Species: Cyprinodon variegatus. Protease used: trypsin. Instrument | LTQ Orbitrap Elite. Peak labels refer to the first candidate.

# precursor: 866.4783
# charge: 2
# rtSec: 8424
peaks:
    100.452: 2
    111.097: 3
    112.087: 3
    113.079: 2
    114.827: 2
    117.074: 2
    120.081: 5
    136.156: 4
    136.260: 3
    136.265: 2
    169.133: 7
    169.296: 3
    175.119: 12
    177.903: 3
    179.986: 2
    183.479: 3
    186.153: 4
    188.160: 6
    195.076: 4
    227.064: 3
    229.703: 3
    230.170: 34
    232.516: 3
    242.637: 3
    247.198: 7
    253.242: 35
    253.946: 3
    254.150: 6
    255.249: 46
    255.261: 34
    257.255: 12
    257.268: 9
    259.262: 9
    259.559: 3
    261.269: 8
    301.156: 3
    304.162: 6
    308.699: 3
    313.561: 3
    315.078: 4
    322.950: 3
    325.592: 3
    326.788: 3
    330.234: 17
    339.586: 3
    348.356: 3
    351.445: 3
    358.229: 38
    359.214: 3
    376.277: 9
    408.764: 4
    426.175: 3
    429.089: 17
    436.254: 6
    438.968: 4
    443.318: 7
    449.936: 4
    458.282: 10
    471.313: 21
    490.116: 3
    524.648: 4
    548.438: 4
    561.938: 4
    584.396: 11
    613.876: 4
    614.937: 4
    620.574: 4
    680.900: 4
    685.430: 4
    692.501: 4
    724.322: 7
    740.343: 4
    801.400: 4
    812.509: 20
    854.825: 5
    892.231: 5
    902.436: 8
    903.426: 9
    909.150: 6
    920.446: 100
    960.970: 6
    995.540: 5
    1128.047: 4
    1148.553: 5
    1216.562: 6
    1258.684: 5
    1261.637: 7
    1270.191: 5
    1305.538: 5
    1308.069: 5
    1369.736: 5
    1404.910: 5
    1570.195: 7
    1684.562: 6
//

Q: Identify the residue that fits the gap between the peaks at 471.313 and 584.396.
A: Observed difference: 113.083. Matching residue: leucine or isoleucine (L/I). Residue mass: 113.084.

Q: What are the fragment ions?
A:
- y1 +R, 175.119
- y2 +E, 304.162
- y6, 724.322
- y8 +PV, 920.446
- y10 +LD, 1148.553
- y11 +I, 1261.637
- b1 +[TMT6plex]-Q, 358.229
- b2 +I, 471.313
- b3 +I, 584.396
- b5 +LD, 812.509
- y8-H2O, 902.436
- y8-NH3, 903.426
- a1, 330.234
- a2, 443.318
- int(PVG), 254.150
- immonium R-NH3, 112.087
- immonium F, 120.081
- cleaved tag, 230.170

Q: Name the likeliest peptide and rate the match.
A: {"[TMT6plex]-QIILDPVGFSEER": "very high, 99%"}